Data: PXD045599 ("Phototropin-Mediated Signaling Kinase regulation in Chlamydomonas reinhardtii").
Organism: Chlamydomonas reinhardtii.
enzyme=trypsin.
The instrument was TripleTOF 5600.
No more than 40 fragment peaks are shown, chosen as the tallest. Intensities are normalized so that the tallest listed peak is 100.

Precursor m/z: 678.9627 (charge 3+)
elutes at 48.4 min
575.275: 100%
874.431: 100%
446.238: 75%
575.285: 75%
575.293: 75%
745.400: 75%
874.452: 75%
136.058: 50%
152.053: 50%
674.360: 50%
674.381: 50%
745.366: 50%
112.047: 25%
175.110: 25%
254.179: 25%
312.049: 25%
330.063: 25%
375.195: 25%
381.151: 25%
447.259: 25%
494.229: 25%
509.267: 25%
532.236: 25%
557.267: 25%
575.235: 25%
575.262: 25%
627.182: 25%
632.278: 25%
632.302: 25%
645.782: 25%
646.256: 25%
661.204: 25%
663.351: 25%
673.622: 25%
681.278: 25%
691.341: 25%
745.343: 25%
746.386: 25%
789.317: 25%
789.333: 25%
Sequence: DRS[+79.9663]HGGVNEEEAVEAAER
Confidence in the match: probable
Mods: phosphorylation on S3 | Formula: C77H124N27O36P | Calculated monoisotopic mass: 2033.8440 Da | Precursor error: +10.9 ppm | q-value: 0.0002 | Protein match: Uridine kinase (CHLRE_16g681850v5, A0A2K3CV13) | Position in protein: 3-20 | Protein's organism: Chlamydomonas reinhardtii | Observed mass: 2033.866 Da | Residues whose order the peaks leave open: D1-V7, N8-E10, A16-R18
Peak assignments:
575.275: 100% (y5)
874.431: 100% (y8)
446.238: 75% (y4)
575.285: 75% (n/a)
575.293: 75% (n/a)
745.400: 75% (y7)
874.452: 75% (n/a)
136.058: 50% (n/a)
152.053: 50% (n/a)
674.360: 50% (y6)
674.381: 50% (n/a)
745.366: 50% (n/a)
112.047: 25% (n/a)
175.110: 25% (n/a)
254.179: 25% (n/a)
312.049: 25% (n/a)
330.063: 25% (n/a)
375.195: 25% (y3)
381.151: 25% (n/a)
447.259: 25% (n/a)
494.229: 25% (n/a)
509.267: 25% (n/a)
532.236: 25% (b10-H3PO4++)
557.267: 25% (y5-H2O)
575.235: 25% (n/a)
575.262: 25% (n/a)
627.182: 25% (n/a)
632.278: 25% (b12-H3PO4++)
632.302: 25% (n/a)
645.782: 25% (n/a)
646.256: 25% (n/a)
661.204: 25% (n/a)
663.351: 25% (n/a)
673.622: 25% (n/a)
681.278: 25% (n/a)
691.341: 25% (b7-H3PO4)
745.343: 25% (n/a)
746.386: 25% (n/a)
789.317: 25% (b7)
789.333: 25% (n/a)